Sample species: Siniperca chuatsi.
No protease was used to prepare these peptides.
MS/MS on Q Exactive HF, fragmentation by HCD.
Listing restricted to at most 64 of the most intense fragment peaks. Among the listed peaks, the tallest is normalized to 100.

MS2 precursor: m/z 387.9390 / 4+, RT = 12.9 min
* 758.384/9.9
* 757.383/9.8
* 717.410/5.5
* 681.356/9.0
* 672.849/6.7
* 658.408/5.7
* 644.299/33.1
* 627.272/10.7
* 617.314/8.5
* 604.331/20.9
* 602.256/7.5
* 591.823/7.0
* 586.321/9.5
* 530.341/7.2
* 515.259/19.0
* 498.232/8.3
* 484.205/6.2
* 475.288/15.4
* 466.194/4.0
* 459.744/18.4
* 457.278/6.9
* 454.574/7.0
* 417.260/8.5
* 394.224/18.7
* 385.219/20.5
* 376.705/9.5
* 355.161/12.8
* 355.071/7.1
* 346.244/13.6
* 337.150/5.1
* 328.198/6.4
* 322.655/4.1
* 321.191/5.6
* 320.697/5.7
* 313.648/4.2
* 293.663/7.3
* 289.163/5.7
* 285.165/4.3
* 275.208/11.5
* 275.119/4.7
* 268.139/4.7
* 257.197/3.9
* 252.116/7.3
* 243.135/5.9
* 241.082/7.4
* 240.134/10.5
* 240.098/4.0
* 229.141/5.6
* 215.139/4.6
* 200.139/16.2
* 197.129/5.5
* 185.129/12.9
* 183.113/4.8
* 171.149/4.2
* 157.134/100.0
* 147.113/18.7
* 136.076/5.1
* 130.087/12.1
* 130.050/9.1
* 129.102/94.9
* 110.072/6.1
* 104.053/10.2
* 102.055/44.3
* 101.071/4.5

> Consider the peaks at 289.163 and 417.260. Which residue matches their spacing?
The interval measures 128.097 and matches lysine (K), residue mass 128.095.

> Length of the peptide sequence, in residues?
The peptide has 12 residues.

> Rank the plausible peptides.
EKDEEMEQIKRN
Probability correct: 99%

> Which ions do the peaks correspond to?
  289.163 y2
  417.260 y3
  530.341 y4
  658.408 y5
  394.224 y6++
  459.744 y7++
  321.191 y5-NH3++
  385.219 y6-H2O++
  515.259 y8-H2O++
  240.134 b2-H2O
  355.161 b3-H2O
  484.205 b4-H2O
  102.055 a1
  101.071 imm. Q
  104.053 imm. M

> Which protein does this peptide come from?
Fast skeletal muscle myosin heavy chain isoform 2 (G0YU49), residues 1581 to 1592; number of other genes with the same peptide: 3.